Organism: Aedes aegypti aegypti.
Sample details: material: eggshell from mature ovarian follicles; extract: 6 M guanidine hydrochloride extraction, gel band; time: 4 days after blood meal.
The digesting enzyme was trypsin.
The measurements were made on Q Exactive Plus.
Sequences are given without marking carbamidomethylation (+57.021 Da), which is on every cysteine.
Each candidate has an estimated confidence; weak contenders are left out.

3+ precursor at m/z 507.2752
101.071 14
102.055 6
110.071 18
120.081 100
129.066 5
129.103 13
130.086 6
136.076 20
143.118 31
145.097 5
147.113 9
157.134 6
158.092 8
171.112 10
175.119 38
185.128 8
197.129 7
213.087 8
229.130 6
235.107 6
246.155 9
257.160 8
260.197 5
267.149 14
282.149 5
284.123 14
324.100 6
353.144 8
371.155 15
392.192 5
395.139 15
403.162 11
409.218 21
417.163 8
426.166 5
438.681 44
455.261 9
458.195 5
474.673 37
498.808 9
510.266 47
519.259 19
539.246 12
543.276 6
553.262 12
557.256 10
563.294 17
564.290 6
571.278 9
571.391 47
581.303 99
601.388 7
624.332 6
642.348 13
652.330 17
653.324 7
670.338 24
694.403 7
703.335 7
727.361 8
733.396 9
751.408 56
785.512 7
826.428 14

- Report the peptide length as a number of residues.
  15 residues.

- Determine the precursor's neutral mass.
  Multiplying (m/z − 1.00728) by 3 gives a neutral mass of 1518.804 Da.

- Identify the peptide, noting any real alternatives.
  - VPDASSLVGIATYAR (confident)

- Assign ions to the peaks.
  175.119 y1; 246.155 y2; 409.218 y3; 510.266 y4; 581.303 y5; 751.408 y7; 197.129 b2; 557.256 b6; 670.338 b7; 826.428 b9; 158.092 y1-NH3; 229.130 y2-NH3; 392.192 y3-NH3; 563.294 y5-H2O; 282.149 y5-H2O++; 733.396 y7-H2O; 539.246 b6-H2O; 652.330 b7-H2O; 642.348 a7; 143.118 int GI-CO; 157.134 int IA-CO; 171.112 int GI; 185.128 int IA; 213.087 int PD; 235.107 int YA; 284.123 int PDA; 371.155 int PDAS; 136.076 imm(Y)

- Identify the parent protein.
  Tyrosinase copper-binding domain-containing protein (5575366, Q16P46), residues 102 to 116 (other genes whose proteins hold it: 1).

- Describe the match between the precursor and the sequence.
  With a calculated m/z of 507.2753, the error comes to -0.3 ppm.

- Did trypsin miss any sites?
  None were missed.